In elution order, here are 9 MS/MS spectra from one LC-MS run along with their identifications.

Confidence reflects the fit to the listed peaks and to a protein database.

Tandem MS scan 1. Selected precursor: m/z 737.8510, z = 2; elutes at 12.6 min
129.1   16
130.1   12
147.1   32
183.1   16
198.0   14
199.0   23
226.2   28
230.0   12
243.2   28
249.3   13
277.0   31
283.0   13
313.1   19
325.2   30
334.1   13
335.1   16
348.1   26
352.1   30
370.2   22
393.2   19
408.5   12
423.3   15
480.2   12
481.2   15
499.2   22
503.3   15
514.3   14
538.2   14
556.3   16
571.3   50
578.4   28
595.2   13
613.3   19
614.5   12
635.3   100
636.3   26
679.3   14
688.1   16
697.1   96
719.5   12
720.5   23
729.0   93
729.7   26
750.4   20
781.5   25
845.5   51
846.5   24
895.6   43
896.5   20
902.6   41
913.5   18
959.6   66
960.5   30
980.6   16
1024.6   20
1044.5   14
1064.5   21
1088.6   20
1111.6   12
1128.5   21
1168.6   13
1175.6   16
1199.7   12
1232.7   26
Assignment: QNGSEGGPIGGQM(ox)VK [0.99]
Bond coverage: 10 of 14 | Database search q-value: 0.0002 | Order not fixed by the main ion series: Q1-N2, P8-I9, G11-Q12, M13-V14
Peak assignments: 147.1 -> y1 | 393.2 -> y3 | 578.4 -> y5 | 635.3 -> y6 | 845.5 -> y8 | 423.3 -> y8 2+ | 902.6 -> y9 | 959.6 -> y10 | 1088.6 -> y11 | 1175.6 -> y12 | 1232.7 -> y13 | 243.2 -> b2 | 129.1 -> y1-H2O | 503.3 -> y4-H2O | 226.2 -> b2-NH3 | 370.2 -> b4-NH3 | 499.2 -> b5-NH3 | 556.3 -> b6-NH3 | 613.3 -> b7-NH3 | 1064.5 -> b12-H2O | 729.0 -> precursor-H2O 2+ | 636.3 -> y6 isotope | 846.5 -> y8 isotope | 960.5 -> y10 isotope

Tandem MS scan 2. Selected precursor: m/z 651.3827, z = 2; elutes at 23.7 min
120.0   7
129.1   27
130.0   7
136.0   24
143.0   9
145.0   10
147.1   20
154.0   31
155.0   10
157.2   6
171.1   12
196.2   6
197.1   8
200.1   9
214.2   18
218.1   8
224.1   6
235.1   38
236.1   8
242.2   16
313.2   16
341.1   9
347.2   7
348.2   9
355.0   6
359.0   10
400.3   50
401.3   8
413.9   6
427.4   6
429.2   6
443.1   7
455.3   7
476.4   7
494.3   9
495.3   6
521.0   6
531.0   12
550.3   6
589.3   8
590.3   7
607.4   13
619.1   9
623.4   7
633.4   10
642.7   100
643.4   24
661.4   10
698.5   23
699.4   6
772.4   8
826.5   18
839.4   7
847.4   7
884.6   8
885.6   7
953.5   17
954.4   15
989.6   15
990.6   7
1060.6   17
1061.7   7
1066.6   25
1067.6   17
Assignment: QLAYKGQIPGVK [0.99]
Bond coverage: 7 of 11 | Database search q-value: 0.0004 | Order not fixed by the main ion series: Q1-L2, Q7-I8, P9-V11
Peak assignments: 147.1 -> y1 | 400.3 -> y4 | 698.5 -> y7 | 826.5 -> y8 | 413.9 -> y8 2+ | 989.6 -> y9 | 1060.6 -> y10 | 531.0 -> y10 2+ | 242.2 -> b2 | 313.2 -> b3 | 476.4 -> b4 | 661.4 -> b6 | 129.1 -> y1-H2O | 623.4 -> y6-H2O | 224.1 -> b2-H2O | 772.4 -> b7-NH3 | 884.6 -> b8-H2O | 214.2 -> a2 | 633.4 -> a6 | 642.7 -> precursor-H2O 2+ | 136.0 -> imm Y | 401.3 -> y4 isotope | 699.4 -> y7 isotope | 990.6 -> y9 isotope | 1061.7 -> y10 isotope

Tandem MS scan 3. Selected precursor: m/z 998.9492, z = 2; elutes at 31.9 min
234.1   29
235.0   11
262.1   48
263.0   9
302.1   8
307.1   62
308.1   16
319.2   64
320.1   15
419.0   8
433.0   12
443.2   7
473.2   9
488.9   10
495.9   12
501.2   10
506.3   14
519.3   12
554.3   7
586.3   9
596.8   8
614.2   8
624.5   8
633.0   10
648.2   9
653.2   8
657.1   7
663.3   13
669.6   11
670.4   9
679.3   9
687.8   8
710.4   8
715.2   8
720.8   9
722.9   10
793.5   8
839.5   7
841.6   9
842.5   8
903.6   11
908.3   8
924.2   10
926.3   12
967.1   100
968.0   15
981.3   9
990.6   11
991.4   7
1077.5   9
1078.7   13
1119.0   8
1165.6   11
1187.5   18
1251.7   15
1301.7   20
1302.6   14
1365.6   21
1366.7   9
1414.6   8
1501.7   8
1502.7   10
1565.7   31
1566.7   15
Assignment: NFGISLNSSSSSM(ox)YSNGTK [0.99]
Bond coverage: 10 of 18 | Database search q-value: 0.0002 | Order not fixed by the main ion series: N1-F2, S11-M13, S15-K19
Peak assignments: 506.3 -> y5 | 669.6 -> y6 | 495.9 -> y9 2+ | 1077.5 -> y10 | 1251.7 -> y12 | 1365.6 -> y13 | 1565.7 -> y15 | 262.1 -> b2 | 319.2 -> b3 | 519.3 -> b5 | 302.1 -> b3-NH3 | 501.2 -> b5-H2O | 614.2 -> b6-H2O | 234.1 -> a2 | 903.6 -> y8 or b9-NH3 | 1366.7 -> y13 isotope | 1566.7 -> y15 isotope

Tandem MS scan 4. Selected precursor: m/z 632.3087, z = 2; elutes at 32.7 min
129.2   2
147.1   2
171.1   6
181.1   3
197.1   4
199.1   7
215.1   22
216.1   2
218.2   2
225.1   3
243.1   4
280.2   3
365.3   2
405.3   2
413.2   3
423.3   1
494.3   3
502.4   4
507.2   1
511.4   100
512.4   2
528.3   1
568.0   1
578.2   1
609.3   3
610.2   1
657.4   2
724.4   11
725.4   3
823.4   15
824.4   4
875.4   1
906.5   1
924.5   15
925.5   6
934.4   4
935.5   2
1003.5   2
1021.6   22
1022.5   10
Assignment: ELPTVDDEFAK [0.99]
Bond coverage: 9 of 10 | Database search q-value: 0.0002 | Order not fixed by the main ion series: E1-L2
Peak assignments: 147.1 -> y1 | 218.2 -> y2 | 365.3 -> y3 | 494.3 -> y4 | 609.3 -> y5 | 724.4 -> y6 | 823.4 -> y7 | 924.5 -> y8 | 1021.6 -> y9 | 511.4 -> y9 2+ | 243.1 -> b2 | 129.2 -> y1-H2O | 906.5 -> y8-H2O | 1003.5 -> y9-H2O | 502.4 -> y9-H2O 2+ | 225.1 -> b2-H2O | 215.1 -> a2 | 413.2 -> a4 | 610.2 -> y5 isotope | 725.4 -> y6 isotope | 824.4 -> y7 isotope | 925.5 -> y8 isotope | 1022.5 -> y9 isotope

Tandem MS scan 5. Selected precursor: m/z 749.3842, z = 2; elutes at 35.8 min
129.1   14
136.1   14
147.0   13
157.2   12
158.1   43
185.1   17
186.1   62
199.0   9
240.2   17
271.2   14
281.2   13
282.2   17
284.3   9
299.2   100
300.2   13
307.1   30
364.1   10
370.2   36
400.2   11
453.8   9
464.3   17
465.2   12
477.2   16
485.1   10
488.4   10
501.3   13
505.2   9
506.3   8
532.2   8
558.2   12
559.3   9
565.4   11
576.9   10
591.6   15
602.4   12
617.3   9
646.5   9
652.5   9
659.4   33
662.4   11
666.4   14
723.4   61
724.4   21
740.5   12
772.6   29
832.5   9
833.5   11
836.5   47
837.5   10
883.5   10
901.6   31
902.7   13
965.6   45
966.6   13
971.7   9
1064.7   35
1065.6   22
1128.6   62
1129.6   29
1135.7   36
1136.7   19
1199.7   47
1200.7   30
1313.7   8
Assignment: NALAYELGTTM(ox)GLK [0.99]
Bond coverage: 10 of 13 | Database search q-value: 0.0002 | Order not fixed by the main ion series: N1-A2, M11-L13
Peak assignments: 147.0 -> y1 | 464.3 -> y4 | 565.4 -> y5 | 666.4 -> y6 | 723.4 -> y7 | 836.5 -> y8 | 965.6 -> y9 | 1128.6 -> y10 | 1199.7 -> y11 | 186.1 -> b2 | 299.2 -> b3 | 370.2 -> b4 | 662.4 -> b6 | 832.5 -> b8 | 129.1 -> y1-H2O | 281.2 -> b3-H2O | 282.2 -> b3-NH3 | 158.1 -> a2 | 271.2 -> a3 | 505.2 -> a5 | 740.5 -> precursor-H2O 2+ | 136.1 -> imm Y | 724.4 -> y7 isotope | 837.5 -> y8 isotope | 966.6 -> y9 isotope | 1129.6 -> y10 isotope | 1200.7 -> y11 isotope

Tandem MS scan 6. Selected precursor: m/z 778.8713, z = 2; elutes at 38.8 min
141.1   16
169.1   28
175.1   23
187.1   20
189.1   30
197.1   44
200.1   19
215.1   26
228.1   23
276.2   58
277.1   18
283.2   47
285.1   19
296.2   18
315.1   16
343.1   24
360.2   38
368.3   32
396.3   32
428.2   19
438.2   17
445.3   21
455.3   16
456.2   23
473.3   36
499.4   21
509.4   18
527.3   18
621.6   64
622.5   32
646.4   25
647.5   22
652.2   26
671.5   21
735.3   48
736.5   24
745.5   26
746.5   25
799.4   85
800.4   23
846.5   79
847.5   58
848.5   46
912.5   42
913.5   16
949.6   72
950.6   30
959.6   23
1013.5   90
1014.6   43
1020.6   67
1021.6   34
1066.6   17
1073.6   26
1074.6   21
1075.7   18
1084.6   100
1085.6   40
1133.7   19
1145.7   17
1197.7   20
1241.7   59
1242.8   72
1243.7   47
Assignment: STGNLATIFM(ox)NDTR [0.99]
Bond coverage: 10 of 13 | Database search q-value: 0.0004 | Order not fixed by the main ion series: G3-N4, M10-D12
Peak assignments: 175.1 -> y1 | 276.2 -> y2 | 652.2 -> y5 | 799.4 -> y6 | 912.5 -> y7 | 1013.5 -> y8 | 1084.6 -> y9 | 1197.7 -> y10 | 735.3 -> y13 2+ | 189.1 -> b2 | 360.2 -> b4 | 473.3 -> b5 | 1066.6 -> y9-H2O | 228.1 -> b3-H2O | 343.1 -> b4-NH3 | 455.3 -> b5-H2O | 456.2 -> b5-NH3 | 527.3 -> b6-NH3 | 445.3 -> a5 | 800.4 -> y6 isotope | 913.5 -> y7 isotope | 1014.6 -> y8 isotope | 1085.6 -> y9 isotope

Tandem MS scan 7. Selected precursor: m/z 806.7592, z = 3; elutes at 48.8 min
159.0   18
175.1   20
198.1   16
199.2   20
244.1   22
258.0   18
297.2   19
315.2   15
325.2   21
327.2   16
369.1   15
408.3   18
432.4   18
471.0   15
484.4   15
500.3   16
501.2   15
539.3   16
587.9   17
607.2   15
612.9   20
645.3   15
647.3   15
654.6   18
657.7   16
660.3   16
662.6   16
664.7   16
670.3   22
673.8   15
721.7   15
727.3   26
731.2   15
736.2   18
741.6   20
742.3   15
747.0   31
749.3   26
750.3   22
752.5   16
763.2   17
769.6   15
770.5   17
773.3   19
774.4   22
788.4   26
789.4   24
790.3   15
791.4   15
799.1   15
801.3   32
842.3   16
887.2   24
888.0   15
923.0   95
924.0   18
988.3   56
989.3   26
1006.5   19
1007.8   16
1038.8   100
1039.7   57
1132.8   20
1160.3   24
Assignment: VGSVTMAQVEEIAALKM(ox)PDLTAK [0.98]
Bond coverage: 9 of 22 | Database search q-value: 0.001 | Order not fixed by the main ion series: G2-S3, V9-I12, A13-D19, L20-K23
Peak assignments: 432.4 -> y4 | 587.9 -> y11 2+ | 887.2 -> y16 2+ | 923.0 -> y17 2+ | 988.3 -> y18 2+ | 1038.8 -> y19 2+ | 1160.3 -> y22 2+ | 244.1 -> b3 | 774.4 -> b8 | 325.2 -> b4-H2O | 741.6 -> b15-H2O 2+ | 773.3 -> y14 2+ or y7-H2O

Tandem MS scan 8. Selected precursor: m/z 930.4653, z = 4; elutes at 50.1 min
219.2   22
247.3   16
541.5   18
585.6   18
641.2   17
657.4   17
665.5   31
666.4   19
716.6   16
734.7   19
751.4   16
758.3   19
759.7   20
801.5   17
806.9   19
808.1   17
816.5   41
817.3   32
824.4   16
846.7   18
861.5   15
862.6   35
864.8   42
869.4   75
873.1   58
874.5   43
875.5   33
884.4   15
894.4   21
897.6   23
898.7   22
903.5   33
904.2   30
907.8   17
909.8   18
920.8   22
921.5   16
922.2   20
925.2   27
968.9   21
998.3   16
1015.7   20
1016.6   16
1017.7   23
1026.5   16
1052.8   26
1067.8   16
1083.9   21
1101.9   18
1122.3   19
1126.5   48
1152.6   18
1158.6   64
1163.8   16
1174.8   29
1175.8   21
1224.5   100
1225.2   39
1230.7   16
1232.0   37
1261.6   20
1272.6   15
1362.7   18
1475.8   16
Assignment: M(ox)VPQESQAQEQPVFDYLVANVGKKPGMPADTTVK [0.90]
Bond coverage: 5 of 33 | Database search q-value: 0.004 | Order not fixed by the main ion series: M1-Q7, A8-V13, D15-V21, G22-G26, M27-K34
Peak assignments: 862.6 -> y8 | 665.5 -> y13 2+ | 1052.8 -> y20 2+ | 751.4 -> y21 3+ | 968.9 -> y27 3+ | 869.4 -> b8-H2O | 219.2 -> a2 | 816.5 -> b7 or y23 3+ | 998.3 -> b9-NH3 or y10-H2O | 1126.5 -> y21 2+ or b10-H2O | 1158.6 -> y32 3+ or b32 3+ | 1224.5 -> y23 2+ or b22 2+ | 1272.6 -> b11 or y12

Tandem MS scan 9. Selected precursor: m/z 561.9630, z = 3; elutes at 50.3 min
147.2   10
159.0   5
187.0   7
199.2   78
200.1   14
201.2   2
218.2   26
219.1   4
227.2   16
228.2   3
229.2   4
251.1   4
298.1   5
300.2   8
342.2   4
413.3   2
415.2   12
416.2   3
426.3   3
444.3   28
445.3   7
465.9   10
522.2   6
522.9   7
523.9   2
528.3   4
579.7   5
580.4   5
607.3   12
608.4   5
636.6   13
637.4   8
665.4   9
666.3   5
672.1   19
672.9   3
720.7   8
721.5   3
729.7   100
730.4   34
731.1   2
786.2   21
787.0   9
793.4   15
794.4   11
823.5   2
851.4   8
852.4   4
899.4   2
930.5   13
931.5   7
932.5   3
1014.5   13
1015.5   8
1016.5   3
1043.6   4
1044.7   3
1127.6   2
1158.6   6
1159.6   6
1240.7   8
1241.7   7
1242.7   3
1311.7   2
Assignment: LIDALDLHWYPEAK [0.99]
Bond coverage: 12 of 13 | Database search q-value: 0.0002 | Order not fixed by the main ion series: P11-E12
Peak assignments: 147.2 -> y1 | 218.2 -> y2 | 444.3 -> y4 | 607.3 -> y5 | 793.4 -> y6 | 930.5 -> y7 | 465.9 -> y7 2+ | 1043.6 -> y8 | 522.2 -> y8 2+ | 1158.6 -> y9 | 579.7 -> y9 2+ | 636.6 -> y10 2+ | 672.1 -> y11 2+ | 729.7 -> y12 2+ | 786.2 -> y13 2+ | 227.2 -> b2 | 342.2 -> b3 | 413.3 -> b4 | 1240.7 -> b10 | 426.3 -> y4-H2O | 199.2 -> a2 | 159.0 -> imm W | 445.3 -> y4 isotope | 608.4 -> y5 isotope | 931.5 -> y7 isotope | 1241.7 -> b10 isotope

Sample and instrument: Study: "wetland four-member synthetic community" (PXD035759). A four-species synthetic wetland community (cellulolytic fermenter, sulfate reducer, hydrogenotrophic and acetoclastic methanogens) was grown on cellulose for 7 days, with or without daily sulfate addition, to study cross-feeding and the response to sulfate intrusion. Conditions of this sample: organism: Ruminiclostridium cellulolyticum + Desulfovibrio vulgaris + Methanospirillum hungatei + Methanosaeta concilii; strain: H10 + Hildenborough + JF-1 + GP6; material: cells (quad-culture cell pellet); medium: modified VM medium with 10 g/L cellulose. The proteins were cleaved with trypsin. Note that the data were acquired on LTQ Orbitrap Elite with HCD fragmentation. Fragment masses are of low resolution, good to about 0.5 m/z.